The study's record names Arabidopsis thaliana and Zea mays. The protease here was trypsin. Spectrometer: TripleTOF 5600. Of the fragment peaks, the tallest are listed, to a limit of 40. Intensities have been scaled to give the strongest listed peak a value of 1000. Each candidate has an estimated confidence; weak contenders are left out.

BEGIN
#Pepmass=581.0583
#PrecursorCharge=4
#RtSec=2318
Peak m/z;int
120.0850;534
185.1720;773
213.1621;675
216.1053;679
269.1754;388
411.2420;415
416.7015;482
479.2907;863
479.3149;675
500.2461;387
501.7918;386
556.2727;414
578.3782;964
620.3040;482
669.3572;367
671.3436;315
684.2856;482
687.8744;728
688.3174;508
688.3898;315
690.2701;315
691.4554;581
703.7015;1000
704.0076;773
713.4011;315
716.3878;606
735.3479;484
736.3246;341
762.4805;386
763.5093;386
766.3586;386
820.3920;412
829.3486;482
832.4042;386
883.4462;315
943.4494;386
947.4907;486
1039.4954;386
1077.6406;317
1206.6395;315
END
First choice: LVSQKFEDPAEGEEALVGKFK
Estimated confidence: strong, 90%
Mods: none
Molecular formula: C105H165N25O34
Calculated mass: 2320.1951 Da
Precursor mass error: +3.9 ppm
Share of listed intensity explained: 38%
Bonds covered: 8 of 20
Order not shown by the fragments: L1-V2, S3-K5, F6-D8, P9-A10, E11-E14, G18-K21
Explained peaks: [(185.17, "a2"), (213.16, "b2"), (479.29, "y4"), (501.79, "y9-H2O++"), (578.38, "y5"), (687.87, "y13++"), (691.46, "y6"), (703.70, "y19+++"), (762.48, "y7"), (883.45, "y16++"), (947.49, "b8"), (1206.64, "y11")]